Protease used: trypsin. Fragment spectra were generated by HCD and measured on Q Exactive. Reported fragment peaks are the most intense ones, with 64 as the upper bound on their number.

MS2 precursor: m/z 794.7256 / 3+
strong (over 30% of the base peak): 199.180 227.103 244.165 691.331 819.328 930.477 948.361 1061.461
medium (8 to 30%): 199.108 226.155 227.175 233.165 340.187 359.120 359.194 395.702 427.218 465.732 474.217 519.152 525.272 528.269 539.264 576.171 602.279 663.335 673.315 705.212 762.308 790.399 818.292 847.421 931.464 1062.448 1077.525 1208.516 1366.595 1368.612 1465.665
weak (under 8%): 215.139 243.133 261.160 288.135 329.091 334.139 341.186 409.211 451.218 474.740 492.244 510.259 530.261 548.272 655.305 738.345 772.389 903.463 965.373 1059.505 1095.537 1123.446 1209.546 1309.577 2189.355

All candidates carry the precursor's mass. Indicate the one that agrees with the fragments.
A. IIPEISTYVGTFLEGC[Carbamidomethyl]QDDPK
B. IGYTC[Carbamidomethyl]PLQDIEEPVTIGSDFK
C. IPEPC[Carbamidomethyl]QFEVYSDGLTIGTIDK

(A)

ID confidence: very strong
Marked peaks:
ion	m/z
y2	244.165
y3	359.194
y4	474.217
y5	602.279
y6	762.308
y7	819.328
y8	948.361
y9	1061.461
y10	1208.516
y11	1309.577
y12	1366.595
y13	1465.665
b2	227.175
y2-18	226.155
y3-18	341.186
a2	199.180
internal PE-28	199.108
internal EI-28	215.139
internal PE	227.103
internal FL-28	233.165
internal EI	243.133
internal FL	261.160
internal IPE	340.187
internal QDD	359.120
internal PEIS	427.218
internal STYV	451.218
internal C[Carbamidomethyl]QDD	519.152
internal PEIST	528.269
internal PEISTY	691.331